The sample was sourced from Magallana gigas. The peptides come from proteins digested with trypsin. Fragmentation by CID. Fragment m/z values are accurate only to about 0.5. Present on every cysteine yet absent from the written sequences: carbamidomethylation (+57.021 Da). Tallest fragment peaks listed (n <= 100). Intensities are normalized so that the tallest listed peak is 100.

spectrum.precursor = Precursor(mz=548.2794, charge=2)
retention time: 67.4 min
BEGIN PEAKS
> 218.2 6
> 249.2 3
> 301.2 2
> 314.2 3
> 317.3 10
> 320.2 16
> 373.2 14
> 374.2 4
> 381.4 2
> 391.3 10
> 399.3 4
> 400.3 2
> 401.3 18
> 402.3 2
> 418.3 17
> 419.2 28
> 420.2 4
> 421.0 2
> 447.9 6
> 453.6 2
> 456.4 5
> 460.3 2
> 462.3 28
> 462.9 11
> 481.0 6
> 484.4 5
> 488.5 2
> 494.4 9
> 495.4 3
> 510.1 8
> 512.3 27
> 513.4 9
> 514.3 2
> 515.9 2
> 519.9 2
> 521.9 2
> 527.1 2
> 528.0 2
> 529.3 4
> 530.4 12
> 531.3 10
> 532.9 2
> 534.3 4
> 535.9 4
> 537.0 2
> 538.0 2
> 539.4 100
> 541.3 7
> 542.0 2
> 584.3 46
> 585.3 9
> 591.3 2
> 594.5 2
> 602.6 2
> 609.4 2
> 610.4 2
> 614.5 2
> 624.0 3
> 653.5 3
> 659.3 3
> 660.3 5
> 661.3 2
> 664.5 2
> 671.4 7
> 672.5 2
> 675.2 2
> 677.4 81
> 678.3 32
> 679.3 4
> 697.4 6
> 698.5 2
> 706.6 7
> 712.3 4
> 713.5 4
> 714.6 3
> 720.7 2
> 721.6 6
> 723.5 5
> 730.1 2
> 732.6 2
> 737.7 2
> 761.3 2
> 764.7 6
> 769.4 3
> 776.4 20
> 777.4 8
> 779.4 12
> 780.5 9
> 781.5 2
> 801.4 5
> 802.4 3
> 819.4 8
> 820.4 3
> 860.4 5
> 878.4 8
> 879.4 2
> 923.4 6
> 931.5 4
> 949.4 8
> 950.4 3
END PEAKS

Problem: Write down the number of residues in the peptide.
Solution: Residues: 10.

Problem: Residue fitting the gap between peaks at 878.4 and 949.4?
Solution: The peaks are 71.0 apart, matching alanine (A) with residue mass 71.0.

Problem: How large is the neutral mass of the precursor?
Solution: The expression (m/z − 1.00728) × 2 evaluates to 1094.544 Da.

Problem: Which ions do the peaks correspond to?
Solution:
218.2  y(2)
317.3  y(3)
418.3  y(4)
677.4  y(6)
776.4  y(7)
462.3  y(8)²⁺
320.2  b(3)
419.2  b(4)
779.4  b(7)
878.4  b(8)
949.4  b(9)
529.3  b(5)-H2O
931.5  b(9)-H2O
391.3  a(4)
401.3  y(4)-NH3 or b(4)-H2O
539.4  precursor-H2O²⁺
420.2  b(4) iso1
777.4  y(7) iso1
879.4  b(8) iso1
950.4  b(9) iso1

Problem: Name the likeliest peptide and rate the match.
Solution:
#1 GDFVQMTVAK - 99%

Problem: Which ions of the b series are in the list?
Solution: b3, b4, b7, b8 and b9.

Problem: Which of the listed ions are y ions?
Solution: y2, y3, y4, y6, y7 and y8.

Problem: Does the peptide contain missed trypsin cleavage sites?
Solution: Missed cleavages: none.